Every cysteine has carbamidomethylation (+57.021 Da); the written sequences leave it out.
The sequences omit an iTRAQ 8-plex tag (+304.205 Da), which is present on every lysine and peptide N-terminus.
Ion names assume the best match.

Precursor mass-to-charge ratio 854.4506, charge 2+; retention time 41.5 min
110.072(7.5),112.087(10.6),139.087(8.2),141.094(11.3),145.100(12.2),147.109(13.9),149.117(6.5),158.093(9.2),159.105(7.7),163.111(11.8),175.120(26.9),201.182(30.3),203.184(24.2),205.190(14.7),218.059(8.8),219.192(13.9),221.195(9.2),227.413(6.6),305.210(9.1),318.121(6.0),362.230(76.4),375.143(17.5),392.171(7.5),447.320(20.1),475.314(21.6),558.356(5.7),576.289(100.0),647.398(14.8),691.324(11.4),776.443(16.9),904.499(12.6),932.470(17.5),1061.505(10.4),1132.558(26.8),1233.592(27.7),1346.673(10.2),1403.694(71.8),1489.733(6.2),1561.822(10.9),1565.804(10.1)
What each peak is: 112.087 R-NH3 immonium | 158.093 y1-NH3 | 175.120 y1 | 218.059 int. GC | 305.210 tag ion | 318.121 y2-NH3 | 362.230 b1 | 375.143 y3-NH3 | 392.171 y3 | 447.320 a2 | 475.314 b2 | 558.356 b3-H2O | 576.289 y5 | 647.398 b4 | 691.324 y6 | 776.443 b5 | 904.499 b6 | 932.470 y8 | 1061.505 y9 | 1132.558 y10 | 1233.592 y11 | 1346.673 y12
Best hit: GITAEQLDALGCR
Reliability: 0.99
Chemical formula: C64[13C]7H122N21[15N]O24S; Precursor mass error: -3.6 ppm; Cleavages seen: 10 of 12; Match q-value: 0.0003; Protein match: Queuine tRNA-ribosyltransferase catalytic subunit 1 (QTRT1, A0A8C2NMR9); Protein positions: 56-68; Protein's organism: Capra hircus; Neutral mass: 1706.887 Da

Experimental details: Origin (species): Capra hircus. Peptides were produced with trypsin as the protease. Acquisition was done on Q Exactive HF.